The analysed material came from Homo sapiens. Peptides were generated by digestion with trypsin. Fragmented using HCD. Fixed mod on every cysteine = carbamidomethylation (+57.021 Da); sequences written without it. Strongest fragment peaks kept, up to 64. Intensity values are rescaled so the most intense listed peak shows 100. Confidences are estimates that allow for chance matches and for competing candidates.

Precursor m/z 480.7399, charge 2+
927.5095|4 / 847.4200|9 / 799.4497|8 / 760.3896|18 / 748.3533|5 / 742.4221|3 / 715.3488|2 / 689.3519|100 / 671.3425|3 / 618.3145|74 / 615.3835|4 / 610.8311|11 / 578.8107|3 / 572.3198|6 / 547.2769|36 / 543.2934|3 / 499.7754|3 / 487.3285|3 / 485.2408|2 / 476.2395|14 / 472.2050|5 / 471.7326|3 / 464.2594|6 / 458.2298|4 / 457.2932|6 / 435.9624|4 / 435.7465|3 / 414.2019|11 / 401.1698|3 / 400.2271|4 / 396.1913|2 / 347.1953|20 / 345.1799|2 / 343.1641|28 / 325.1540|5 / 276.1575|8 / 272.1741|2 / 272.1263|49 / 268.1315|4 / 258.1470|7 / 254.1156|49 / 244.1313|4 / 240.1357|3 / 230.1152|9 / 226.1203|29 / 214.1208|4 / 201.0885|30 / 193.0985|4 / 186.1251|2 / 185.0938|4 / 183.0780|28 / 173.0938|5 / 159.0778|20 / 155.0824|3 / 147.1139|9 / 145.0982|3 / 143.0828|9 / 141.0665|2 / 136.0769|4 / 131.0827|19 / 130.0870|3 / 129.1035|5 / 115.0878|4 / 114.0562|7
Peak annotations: 114.0562 (b1), 115.0878 (int AA-CO), 129.1035 (y1-H2O), 130.0870 (y1-NH3), 131.0827 (int SA-CO), 141.0665 (int SA-H2O), 143.0828 (int AA), 147.1139 (y1), 159.0778 (int SA), 173.0938 (a2), 183.0780 (b2-H2O), 201.0885 (b2), 214.1208 (int AAA), 230.1152 (int SAA), 244.1313 (a3), 254.1156 (b3-H2O), 258.1470 (y2-H2O), 272.1263 (b3), 276.1575 (y2), 325.1540 (b4-H2O), 343.1641 (b4), 345.1799 (y7(2+)), 347.1953 (y3), 396.1913 (b5-H2O), 401.1698 (int AEAE), 414.2019 (b5), 458.2298 (y4-H2O), 471.7326 (precursor-H2O(2+)), 476.2395 (y4), 485.2408 (b6), 547.2769 (y5), 618.3145 (y6), 671.3425 (y7-H2O), 689.3519 (y7), 760.3896 (y8), 847.4200 (y9)
Matches: {"(+42.01)-ASAAAAEAEK": "high, 99%"}
Modifications: acetylation on the N-terminus; Chemical formula: C39H65N11O17; Monoisotopic mass: 959.4560 Da; Error: +9.6 ppm; Matched intensity: 81%; Measured neutral mass: 959.465 Da; Order not shown by the fragments: none